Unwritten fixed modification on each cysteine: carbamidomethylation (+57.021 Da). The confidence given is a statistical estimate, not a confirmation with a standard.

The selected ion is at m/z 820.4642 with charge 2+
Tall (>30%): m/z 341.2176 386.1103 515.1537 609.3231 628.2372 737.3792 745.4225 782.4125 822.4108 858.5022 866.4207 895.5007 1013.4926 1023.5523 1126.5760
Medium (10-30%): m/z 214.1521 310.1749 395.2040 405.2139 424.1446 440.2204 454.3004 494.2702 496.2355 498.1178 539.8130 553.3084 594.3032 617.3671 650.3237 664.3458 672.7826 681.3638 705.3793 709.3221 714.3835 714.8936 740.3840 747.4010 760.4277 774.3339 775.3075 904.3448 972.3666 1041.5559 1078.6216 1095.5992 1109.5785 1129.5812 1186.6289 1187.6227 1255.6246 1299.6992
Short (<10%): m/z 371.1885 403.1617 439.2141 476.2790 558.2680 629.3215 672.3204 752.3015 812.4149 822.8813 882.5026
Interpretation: VLQLYQITQINHGL
Posterior probability: 0.99
Mods: none | Molecular formula: C75H122N20O21 | Calculated monoisotopic mass: 1638.9093 Da | Explained intensity: 32% | From protein: Cytoplasmic dynein 1 heavy chain 1 (DYNC1H1, Q14204) | Taxon: Homo sapiens | Termini: one end was not made by the enzyme | Order not shown by the fragments: V1-L2, N11-L14
Fragment annotation:
ion	m/z
y4	440.2204
y5 +I	553.3084
y6 +Q	681.3638
y7 +T	782.4125
y8 +I	895.5007
y9 +Q	1023.5523
y10 +Y	1186.6289
y11 +L	1299.6992
y12++ +Q	714.3835
b3 +VLQ	341.2176
b4 +L	454.3004
b5 +Y	617.3671
b6 +Q	745.4225
b7 +I	858.5022
y6-NH3	664.3458
y12-H2O++	705.3793
int(QLY)	405.2139
y10 isotope	1187.6227

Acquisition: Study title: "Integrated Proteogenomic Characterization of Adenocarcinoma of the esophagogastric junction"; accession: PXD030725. Organism(s): Homo sapiens. Proteomic and phosphoproteomic profiling of esophagogastric junction adenocarcinoma tumors and paired normal adjacent tissues from patients. The design supports tumor versus normal adjacent tissue comparisons and comparison of proteomic subtypes among tumors. The sample: material: esophagogastric junction tissue. Proteins were proteolysed with trypsin. MS instrument: autoflex.